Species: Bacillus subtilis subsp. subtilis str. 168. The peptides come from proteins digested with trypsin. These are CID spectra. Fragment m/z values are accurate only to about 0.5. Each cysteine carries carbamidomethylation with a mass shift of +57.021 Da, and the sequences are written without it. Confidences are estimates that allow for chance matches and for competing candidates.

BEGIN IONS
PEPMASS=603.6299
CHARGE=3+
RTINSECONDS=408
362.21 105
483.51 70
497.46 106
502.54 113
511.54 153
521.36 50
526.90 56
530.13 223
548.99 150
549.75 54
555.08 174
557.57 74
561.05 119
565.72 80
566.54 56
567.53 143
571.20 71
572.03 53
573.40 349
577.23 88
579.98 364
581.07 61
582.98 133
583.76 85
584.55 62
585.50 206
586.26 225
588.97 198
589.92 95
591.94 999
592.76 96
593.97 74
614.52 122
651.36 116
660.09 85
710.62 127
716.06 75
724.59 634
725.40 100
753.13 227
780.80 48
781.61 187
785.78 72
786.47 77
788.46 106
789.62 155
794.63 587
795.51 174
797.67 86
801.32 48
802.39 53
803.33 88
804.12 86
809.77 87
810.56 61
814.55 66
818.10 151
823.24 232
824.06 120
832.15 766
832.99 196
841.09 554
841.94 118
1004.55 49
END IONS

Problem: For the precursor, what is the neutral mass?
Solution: In daltons, 1807.868, from (m/z − 1.00728) × 3.

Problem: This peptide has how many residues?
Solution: It contains 15 residues.

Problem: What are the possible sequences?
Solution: VVNRRVCHHCEGTGK
Confidence: confident, 99%

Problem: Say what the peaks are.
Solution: 362.21 y4; 502.54 b8-H2O^2 or b12^3; 511.54 b8^2; 579.98 b9^2; 651.36 y6; 660.09 b10^2; 724.59 b11^2 or b6; 753.13 b12^2; 788.46 y7; 794.63 b13-H2O^2; 803.33 b13^2; 832.15 b14^2; 1004.55 b8-NH3